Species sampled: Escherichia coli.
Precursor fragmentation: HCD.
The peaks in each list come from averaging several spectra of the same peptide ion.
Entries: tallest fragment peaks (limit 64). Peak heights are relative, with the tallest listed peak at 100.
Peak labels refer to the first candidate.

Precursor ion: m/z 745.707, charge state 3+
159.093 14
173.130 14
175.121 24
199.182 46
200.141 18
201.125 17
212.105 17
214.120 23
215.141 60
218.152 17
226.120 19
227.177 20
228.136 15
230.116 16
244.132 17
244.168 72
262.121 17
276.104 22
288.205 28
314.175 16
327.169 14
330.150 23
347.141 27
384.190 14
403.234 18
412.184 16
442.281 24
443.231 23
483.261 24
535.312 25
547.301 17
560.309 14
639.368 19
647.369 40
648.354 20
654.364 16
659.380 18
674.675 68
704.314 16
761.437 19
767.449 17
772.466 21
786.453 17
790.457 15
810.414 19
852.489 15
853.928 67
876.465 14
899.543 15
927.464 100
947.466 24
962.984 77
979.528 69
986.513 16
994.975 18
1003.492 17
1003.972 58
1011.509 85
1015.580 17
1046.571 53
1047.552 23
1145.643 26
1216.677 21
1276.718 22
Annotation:
218.152  y2 +AK
403.234  y4 +NA
810.414  y15(2+)
853.928  y16(2+) +S
927.464  y17(2+) +F
962.984  y18(2+) +A
1011.509  y19(2+) +P
674.675  y19(3+)
214.120  b3 +AAA
200.141  y2-H2O
201.125  y2-NH3
226.120  internal AAT-H2O
244.132  internal AAT
Call: AAAPAFSEESIRDAATMINAAK [0.90]
PTMs: none | Matched intensity: 31%